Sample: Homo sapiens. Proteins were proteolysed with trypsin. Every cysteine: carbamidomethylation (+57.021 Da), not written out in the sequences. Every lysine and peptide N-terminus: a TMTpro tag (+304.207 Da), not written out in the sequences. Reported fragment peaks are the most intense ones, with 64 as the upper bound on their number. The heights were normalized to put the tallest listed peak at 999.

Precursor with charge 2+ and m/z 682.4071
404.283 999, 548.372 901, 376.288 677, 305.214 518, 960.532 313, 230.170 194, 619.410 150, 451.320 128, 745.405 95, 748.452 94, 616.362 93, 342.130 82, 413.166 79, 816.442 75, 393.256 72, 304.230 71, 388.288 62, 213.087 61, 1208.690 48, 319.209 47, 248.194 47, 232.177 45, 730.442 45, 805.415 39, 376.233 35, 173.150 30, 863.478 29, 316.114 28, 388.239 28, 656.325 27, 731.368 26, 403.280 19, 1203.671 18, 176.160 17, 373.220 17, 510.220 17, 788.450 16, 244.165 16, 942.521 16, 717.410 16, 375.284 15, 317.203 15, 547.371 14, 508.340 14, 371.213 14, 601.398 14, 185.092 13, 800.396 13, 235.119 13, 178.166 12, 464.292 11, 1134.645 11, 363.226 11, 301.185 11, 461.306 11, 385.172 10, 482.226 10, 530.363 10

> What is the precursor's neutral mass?
Mass (neutral) 1362.800 Da, computed as (m/z − 1.00728) × 2.

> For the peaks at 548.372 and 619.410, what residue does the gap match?
Observed 71.038, residue mass 71.037, matched to alanine (A).

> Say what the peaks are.
internal-PD-CO at 185.092 | internal-PD at 213.087 | intact tag at 305.214 | internal-DEA at 316.114 | internal-PDE at 342.130 | a1 at 376.288 | b1 at 404.283 | internal-PDEA at 413.166 | y1 at 451.320 | internal-PDEAP at 510.220 | y2-H2O at 530.363 | y2 at 548.372 | y3-H2O at 601.398 | b3 at 616.362 | y3 at 619.410 | a4 at 717.410 | y4-H2O at 730.442 | b4 at 745.405 | y4 at 748.452 | a5 at 788.450 | b5 at 816.442 | y5 at 863.478 | y6-H2O at 942.521 | y6 at 960.532

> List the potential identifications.
* VPDEAPK [0.99]

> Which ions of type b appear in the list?
b1, b3, b4 and b5.

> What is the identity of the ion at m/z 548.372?
m/z 548.372, ion y2, the last 2 residues (PK), charge 1+.